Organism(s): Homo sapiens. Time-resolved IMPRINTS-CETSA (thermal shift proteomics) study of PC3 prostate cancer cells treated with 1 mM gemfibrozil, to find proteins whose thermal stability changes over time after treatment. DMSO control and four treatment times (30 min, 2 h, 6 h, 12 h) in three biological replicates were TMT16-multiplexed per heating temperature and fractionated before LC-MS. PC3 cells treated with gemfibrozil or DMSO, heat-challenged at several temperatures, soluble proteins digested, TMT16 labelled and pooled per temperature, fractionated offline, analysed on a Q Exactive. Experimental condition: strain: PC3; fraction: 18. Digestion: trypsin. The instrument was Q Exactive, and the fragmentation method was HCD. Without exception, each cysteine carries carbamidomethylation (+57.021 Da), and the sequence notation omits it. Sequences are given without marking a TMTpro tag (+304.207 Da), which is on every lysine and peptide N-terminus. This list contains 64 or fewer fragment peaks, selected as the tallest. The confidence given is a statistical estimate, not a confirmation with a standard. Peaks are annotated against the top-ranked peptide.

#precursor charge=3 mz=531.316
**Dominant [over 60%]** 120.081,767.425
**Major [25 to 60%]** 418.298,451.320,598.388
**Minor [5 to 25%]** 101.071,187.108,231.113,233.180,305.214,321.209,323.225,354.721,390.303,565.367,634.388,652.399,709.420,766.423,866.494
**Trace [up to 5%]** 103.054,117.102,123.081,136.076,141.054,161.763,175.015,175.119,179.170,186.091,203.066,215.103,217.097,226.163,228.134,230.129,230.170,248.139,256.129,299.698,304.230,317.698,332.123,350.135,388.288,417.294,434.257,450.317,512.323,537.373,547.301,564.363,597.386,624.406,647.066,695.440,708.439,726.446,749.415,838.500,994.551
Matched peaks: 451.320 y1 +K; 226.163 y1^2+; 598.388 y2 +F; 299.698 y2^2+; 726.446 y3 +Q; 418.298 b1 +L; 565.367 b2 +F; 652.399 b3 +S; 767.425 b4 +D; 866.494 b5 +V; 994.551 b6 +Q; 708.439 y3-H2O; 709.420 y3-NH3; 634.388 b3-H2O; 749.415 b4-H2O; 390.303 a1; 537.373 a2; 624.406 a3; 838.500 a5; 187.108 internal DV-CO; 203.066 internal SD; 215.103 internal DV; 228.134 internal VQ; 332.123 internal FSD-H2O; 350.135 internal FSD; 101.071 imm(Q); 120.081 imm(F); 305.214 whole tag
Possible peptides: {"LFSDVQFK": 0.99}
PTMs: only the fixed ones | Elemental formula: C63[13C]14H120N12[15N]4O19 | Calculated monoisotopic mass: 1590.9267 Da | Bond coverage: 7 of 7 | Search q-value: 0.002 | From protein: X-ray repair cross-complementing protein 6 (XRCC6, P12956) | Position in protein: 153-160 | Species: Homo sapiens | Precursor neutral mass: 1590.926 Da | Peptide ends: one end was not made by the enzyme | Order not shown by the fragments: none